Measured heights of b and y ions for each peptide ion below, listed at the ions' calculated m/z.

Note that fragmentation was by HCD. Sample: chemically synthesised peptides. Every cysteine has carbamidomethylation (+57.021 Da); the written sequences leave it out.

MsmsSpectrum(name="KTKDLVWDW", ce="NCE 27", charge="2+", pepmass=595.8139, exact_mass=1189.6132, masses=[205.097, 230.150, 320.124, 343.216, 358.245, 436.255, 473.272, 493.769, 506.203, 586.356, 605.272, 685.424, 718.356, 871.504, 961.478, 986.531, 1062.526], heights=[73, 6, 100, 1, 6, 7, 9, 91, 27, 16, 4, 63, 2, 49, 6, 55, 12], ion=["y(1)", "b(2)", "y(2)", "b(6)^2", "b(3)", "b(7)^2", "b(4)", "b(8)^2", "y(3)", "b(5)", "y(4)", "b(6)", "y(5)", "b(7)", "y(7)", "b(8)", "y(8)"])

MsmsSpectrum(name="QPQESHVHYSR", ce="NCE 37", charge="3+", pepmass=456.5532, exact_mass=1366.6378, masses=[175.119, 226.119, 262.151, 281.640, 399.704, 425.214, 443.220, 507.741, 553.754, 562.273, 571.771, 661.342, 798.401, 885.433, 1014.475], heights=[17, 3, 16, 33, 11, 56, 12, 3, 4, 100, 1, 48, 5, 6, 1], ion=["y(1)", "b(2)", "y(2)", "y(4)^2", "y(6)^2", "y(3)", "y(7)^2", "y(8)^2", "b(9)^2", "y(4)", "y(9)^2", "y(5)", "y(6)", "y(7)", "y(8)"])

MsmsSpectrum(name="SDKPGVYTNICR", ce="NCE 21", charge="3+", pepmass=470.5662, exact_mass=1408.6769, masses=[175.119, 203.066, 224.620, 281.642, 292.656, 331.161, 332.166, 335.150, 374.187, 413.697, 424.711, 448.234, 481.733, 485.235, 538.275, 540.269, 562.277, 584.304, 604.316, 661.830, 663.324, 747.367, 826.388, 848.415, 962.458], heights=[6, 12, 5, 9, 5, 4, 34, 39, 19, 26, 28, 52, 9, 6, 3, 14, 100, 95, 24, 4, 75, 46, 14, 7, 10], ion=["y(1)", "b(2)", "y(3)^2", "y(4)^2", "b(6)^2", "b(3)", "y(5)^2", "y(2)", "b(7)^2", "y(6)^2", "b(8)^2", "y(3)", "b(9)^2", "b(5)", "b(10)^2", "y(9)^2", "y(4)", "b(6)", "y(10)^2", "y(11)^2", "y(5)", "b(7)", "y(6)", "b(8)", "b(9)"])

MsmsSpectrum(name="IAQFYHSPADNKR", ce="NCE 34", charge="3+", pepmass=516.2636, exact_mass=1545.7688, masses=[175.119, 185.128, 209.132, 303.214, 313.187, 350.690, 394.206, 417.257, 462.736, 532.284, 544.268, 603.321, 617.802, 622.788, 681.831, 700.374, 717.350, 787.406, 924.465, 1087.528, 1234.596], heights=[28, 31, 6, 4, 9, 15, 7, 32, 35, 10, 21, 10, 33, 1, 23, 100, 93, 75, 34, 13, 6], ion=["y(1)", "b(2)", "y(3)^2", "y(2)", "b(3)", "y(6)^2", "y(7)^2", "y(3)", "y(8)^2", "y(4)", "y(9)^2", "y(5)", "y(10)^2", "b(11)^2", "y(11)^2", "y(6)", "y(12)^2", "y(7)", "y(8)", "y(9)", "y(10)"])

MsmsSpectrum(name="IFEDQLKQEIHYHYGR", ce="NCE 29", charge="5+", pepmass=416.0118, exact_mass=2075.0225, masses=[175.119, 198.106, 232.140, 261.160, 266.635, 315.828, 348.167, 390.202, 395.204, 416.696, 444.227, 473.238, 481.921, 524.607, 532.263, 537.759, 561.283, 562.950, 601.789, 605.964, 665.836, 695.326, 722.378, 832.385, 945.469, 1074.512, 1202.570], heights=[14, 3, 20, 8, 17, 3, 26, 3, 47, 58, 18, 37, 9, 9, 80, 19, 7, 93, 37, 100, 55, 70, 31, 22, 7, 5, 4], ion=["y(1)", "y(3)^2", "y(2)", "b(2)", "y(4)^2", "y(7)^3", "y(5)^2", "b(3)", "y(3)", "y(6)^2", "y(10)^3", "y(7)^2", "y(11)^3", "y(12)^3", "y(4)", "y(8)^2", "b(13)^3", "y(13)^3", "y(9)^2", "y(14)^3", "y(10)^2", "y(5)", "y(11)^2", "y(6)", "y(7)", "y(8)", "y(9)"])

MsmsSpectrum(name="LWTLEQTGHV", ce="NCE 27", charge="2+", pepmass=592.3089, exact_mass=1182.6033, masses=[118.086, 255.145, 300.171, 312.167, 401.218, 413.214, 535.767, 541.273, 670.315, 783.400, 884.447, 1070.526], heights=[5, 8, 38, 8, 11, 8, 6, 8, 22, 26, 100, 7], ion=["y(1)", "y(2)", "b(2)", "y(3)", "b(3)", "y(4)", "y(9)^2", "y(5)", "y(6)", "y(7)", "y(8)", "y(9)"])